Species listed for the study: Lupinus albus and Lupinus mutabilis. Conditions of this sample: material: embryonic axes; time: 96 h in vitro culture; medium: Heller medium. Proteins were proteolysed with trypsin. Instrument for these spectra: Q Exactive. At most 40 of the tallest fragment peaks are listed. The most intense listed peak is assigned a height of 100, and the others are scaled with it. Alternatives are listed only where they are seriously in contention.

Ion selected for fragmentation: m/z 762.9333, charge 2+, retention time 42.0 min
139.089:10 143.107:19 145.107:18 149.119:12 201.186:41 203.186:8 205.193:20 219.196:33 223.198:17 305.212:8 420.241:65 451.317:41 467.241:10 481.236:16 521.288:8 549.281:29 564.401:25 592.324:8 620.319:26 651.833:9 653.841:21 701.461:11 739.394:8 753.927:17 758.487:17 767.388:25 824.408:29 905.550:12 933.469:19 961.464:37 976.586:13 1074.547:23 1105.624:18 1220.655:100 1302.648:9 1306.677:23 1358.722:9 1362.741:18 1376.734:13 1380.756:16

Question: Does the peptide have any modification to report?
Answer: Yes. Mods: an iTRAQ 8-plex tag on the N-terminus and an iTRAQ 8-plex tag on K8.

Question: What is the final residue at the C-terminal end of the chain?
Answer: Residue: lysine (K).

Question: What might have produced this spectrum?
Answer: [iTRAQ8plex]-DEAFGHLK[iTRAQ8plex]
Estimated confidence: very high

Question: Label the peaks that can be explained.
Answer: [(420.241, "b1"), (451.317, "y1"), (961.464, "b6"), (549.281, "b2"), (824.408, "b5"), (620.319, "b3"), (767.388, "b4"), (564.401, "y2"), (1074.547, "b7"), (933.469, "a6"), (1105.624, "y7"), (758.487, "y4"), (753.927, "p-H2O++"), (481.236, "b6++"), (976.586, "y6"), (905.550, "y5"), (701.461, "y3"), (305.212, "whole tag"), (521.288, "a2"), (592.324, "a3"), (739.394, "a4")]

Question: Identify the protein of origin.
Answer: Lipoxygenase (Lalb_Chr04g0263291, A0A6A4QSI3, Lupinus albus), residues 265 to 272 (not unique: other genes encoding it, 5).

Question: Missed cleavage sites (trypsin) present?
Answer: Missed sites: 0.